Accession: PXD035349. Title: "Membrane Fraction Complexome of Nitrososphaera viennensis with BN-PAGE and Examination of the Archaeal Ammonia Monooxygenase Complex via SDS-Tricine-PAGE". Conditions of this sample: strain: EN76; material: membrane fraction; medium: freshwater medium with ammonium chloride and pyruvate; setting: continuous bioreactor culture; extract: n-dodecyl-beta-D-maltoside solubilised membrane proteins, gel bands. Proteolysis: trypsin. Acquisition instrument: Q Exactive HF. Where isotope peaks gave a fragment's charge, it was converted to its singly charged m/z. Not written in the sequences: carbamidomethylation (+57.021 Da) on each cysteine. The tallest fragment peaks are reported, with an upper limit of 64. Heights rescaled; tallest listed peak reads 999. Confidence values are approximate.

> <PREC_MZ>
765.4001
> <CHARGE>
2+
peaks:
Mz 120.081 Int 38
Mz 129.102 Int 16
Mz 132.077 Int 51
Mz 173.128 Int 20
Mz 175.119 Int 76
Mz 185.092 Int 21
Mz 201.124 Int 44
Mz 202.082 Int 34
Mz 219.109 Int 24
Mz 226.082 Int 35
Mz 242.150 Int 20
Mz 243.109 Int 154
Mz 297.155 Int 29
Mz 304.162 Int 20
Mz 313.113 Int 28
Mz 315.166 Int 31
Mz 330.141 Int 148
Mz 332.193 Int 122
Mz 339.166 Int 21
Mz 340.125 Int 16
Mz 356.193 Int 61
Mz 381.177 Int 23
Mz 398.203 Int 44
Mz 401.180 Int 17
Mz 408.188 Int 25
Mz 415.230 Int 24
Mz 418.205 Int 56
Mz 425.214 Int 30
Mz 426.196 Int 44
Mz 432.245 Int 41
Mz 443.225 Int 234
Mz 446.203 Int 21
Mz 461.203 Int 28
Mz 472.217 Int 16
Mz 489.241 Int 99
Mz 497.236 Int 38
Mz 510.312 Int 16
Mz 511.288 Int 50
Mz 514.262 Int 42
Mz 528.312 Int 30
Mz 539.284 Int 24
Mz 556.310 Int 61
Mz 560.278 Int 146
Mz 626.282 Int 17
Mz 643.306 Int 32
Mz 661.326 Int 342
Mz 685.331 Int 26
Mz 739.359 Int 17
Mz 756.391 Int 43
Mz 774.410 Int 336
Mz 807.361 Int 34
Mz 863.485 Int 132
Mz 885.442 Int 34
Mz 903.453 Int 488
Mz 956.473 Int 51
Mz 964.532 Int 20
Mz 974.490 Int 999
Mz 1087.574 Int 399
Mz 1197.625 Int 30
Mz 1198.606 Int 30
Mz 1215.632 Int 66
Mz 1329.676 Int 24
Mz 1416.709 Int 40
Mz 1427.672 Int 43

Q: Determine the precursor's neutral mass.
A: The expression (m/z − 1.00728) × 2 evaluates to 1528.786 Da.

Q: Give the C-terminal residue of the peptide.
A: R (arginine).

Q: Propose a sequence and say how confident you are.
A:
- ISNQLAELTAANER: 0.99

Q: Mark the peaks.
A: 173.128 = a2 | 175.119 = y1 | 201.124 = b2 | 202.082 = internal SN | 242.150 = internal QL | 243.109 = internal NQ | 297.155 = b3-18 | 304.162 = y2 | 315.166 = b3 | 330.141 = internal SNQ | 356.193 = internal NQL | 401.180 = y3-17 | 415.230 = a4 | 418.205 = y3 | 425.214 = b4-18 | 426.196 = b4-17 | 443.225 = b4 | 472.217 = y4-17 | 489.241 = y4 | 528.312 = a5 | 539.284 = b5-17 | 556.310 = b5 | 560.278 = y5 | 661.326 = y6 | 739.359 = b7-17 | 756.391 = b7 | 774.410 = y7 | 885.442 = y8-18 | 903.453 = y8 | 956.473 = y9-18 | 974.490 = y9 | 1087.574 = y10 | 1197.625 = y11-18 | 1198.606 = y11-17 | 1215.632 = y11 | 1329.676 = y12 | 1416.709 = y13